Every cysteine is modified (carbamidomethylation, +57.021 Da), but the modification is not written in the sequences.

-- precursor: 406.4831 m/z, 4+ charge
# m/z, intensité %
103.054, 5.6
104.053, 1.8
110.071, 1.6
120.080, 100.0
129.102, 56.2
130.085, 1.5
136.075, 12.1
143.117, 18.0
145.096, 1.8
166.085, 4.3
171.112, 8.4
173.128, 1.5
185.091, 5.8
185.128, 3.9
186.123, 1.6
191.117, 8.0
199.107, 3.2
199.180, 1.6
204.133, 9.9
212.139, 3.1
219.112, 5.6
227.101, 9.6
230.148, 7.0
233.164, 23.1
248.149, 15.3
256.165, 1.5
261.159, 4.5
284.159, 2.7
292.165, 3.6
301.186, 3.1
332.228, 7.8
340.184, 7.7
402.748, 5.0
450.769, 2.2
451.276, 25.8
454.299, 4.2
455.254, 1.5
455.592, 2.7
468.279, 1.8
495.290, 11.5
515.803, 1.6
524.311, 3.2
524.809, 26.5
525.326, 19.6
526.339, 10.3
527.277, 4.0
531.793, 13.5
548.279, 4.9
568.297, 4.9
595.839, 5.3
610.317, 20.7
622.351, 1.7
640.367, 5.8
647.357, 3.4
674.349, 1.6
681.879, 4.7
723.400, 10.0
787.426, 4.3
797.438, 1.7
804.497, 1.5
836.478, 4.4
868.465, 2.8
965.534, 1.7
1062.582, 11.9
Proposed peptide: LFATKPELLDYKGK (99%)
Mods: none | Molecular formula: C77H123N17O21 | Precursor mass error: -2.9 ppm | Protein match: Zinc finger MYM-type protein 4 (ZMYM4, Q5VZL5) | Protein positions: 693-706 | Protein's organism: Homo sapiens | Measured neutral mass: 1621.903 Da
Assignments:
imm F: 120.080
y1-H2O: 129.102
y1-NH3: 130.085
imm Y: 136.075
y2-H2O: 186.123
internal-FA-CO: 191.117
internal-PE-CO: 199.107
y2: 204.133
internal-TK-H2O: 212.139
internal-FA: 219.112
internal-PE: 227.101
internal-TK: 230.148
a2: 233.164
y4^2: 248.149
b2: 261.159
internal-YK: 292.165
internal-ATK: 301.186
y3: 332.228
internal-PEL: 340.184
internal-KPEL: 468.279
y4: 495.290
y9^2: 531.793
internal-PELLD: 568.297
y10^2: 595.839
y5: 610.317
y12^2: 681.879
y6: 723.400
b7: 787.426
y7: 836.478
y8: 965.534
y9: 1062.582

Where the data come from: Sample source (organism): Homo sapiens. Sample details: extract: whole proteome; method: triplex SILAC (light/medium/heavy), basic reversed-phase fractionation, Q Exactive; silac mix: light lenalidomide 1 uM, medium lenalidomide 10 uM, heavy DMSO; fraction: 19. The protease used was trypsin. Fragmentation mode: HCD.